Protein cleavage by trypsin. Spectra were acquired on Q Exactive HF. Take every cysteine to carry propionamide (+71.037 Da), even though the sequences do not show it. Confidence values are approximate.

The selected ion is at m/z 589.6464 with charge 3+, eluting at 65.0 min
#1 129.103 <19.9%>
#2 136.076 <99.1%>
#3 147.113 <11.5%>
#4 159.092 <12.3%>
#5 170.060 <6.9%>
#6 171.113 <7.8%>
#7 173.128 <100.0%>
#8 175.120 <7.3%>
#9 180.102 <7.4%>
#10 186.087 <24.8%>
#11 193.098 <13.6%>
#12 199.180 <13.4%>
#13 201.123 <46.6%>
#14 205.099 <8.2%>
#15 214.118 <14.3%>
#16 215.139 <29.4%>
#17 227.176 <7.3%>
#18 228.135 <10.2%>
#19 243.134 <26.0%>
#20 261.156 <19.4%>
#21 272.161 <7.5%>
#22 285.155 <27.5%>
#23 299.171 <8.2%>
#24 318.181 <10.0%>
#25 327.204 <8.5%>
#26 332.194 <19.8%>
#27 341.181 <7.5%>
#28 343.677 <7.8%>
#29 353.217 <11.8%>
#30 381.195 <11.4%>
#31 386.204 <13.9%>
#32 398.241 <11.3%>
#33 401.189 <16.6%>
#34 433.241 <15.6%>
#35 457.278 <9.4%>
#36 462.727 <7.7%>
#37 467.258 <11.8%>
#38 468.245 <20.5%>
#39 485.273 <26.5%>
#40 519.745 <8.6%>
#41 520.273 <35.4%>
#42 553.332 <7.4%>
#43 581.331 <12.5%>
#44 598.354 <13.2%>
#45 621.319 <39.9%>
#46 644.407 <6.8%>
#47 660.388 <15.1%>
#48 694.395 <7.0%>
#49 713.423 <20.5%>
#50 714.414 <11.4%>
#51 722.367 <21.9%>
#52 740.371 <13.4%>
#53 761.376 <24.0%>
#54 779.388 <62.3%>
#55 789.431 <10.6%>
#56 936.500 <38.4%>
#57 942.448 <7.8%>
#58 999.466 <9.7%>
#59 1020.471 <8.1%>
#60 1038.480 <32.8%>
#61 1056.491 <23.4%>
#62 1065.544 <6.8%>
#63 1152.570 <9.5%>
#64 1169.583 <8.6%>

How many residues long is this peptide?
A total of 19 residues.

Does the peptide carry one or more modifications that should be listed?
No modifications to list.

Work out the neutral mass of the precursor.
From (m/z − 1.00728) × 3 we get 1765.917 Da.

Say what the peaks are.
- 147.113: y1 +K
- 261.156: y3 +GG
- 332.194: y4 +A
- 433.241: y5 +T
- 520.273: y6 +S
- 621.319: y7 +T
- 722.367: y8 +T
- 779.388: y9 +G
- 942.448: y10 +Y
- 999.466: y11 +G
- 1056.491: y12 +G
- 1169.583: y13 +L
- 201.123: b2 +SL
- 272.161: b3 +A
- 386.204: b4 +N
- 485.273: b5 +V
- 598.354: b6 +I
- 129.103: y1-18
- 761.376: y9-18
- 381.195: y9-18^2
- 462.727: y10-18^2
- 1038.480: y12-18
- 519.745: y12-18^2
- 467.258: b5-18
- 468.245: b5-17
- 581.331: b6-17
- 173.128: a2
- 457.278: a5
- 171.113: internal-LG
- 186.087: internal-AN
- 199.180: internal-IL-28
- 214.118: internal-NV
- 227.176: internal-IL
- 228.135: internal-LGG
- 285.155: internal-ANV
- 299.171: internal-LAN
- 327.204: internal-NVI
- 398.241: internal-LANV
- 136.076: Y immonium

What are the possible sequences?
1. SLANVILGGYGTTSTAGGK | 99%

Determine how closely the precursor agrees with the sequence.
Using the theoretical m/z of 589.6476, one obtains an error of -2.1 ppm.

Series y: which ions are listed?
y1, y3, y4, y5, y6, y7, y8, y9, y10, y11, y12 and y13.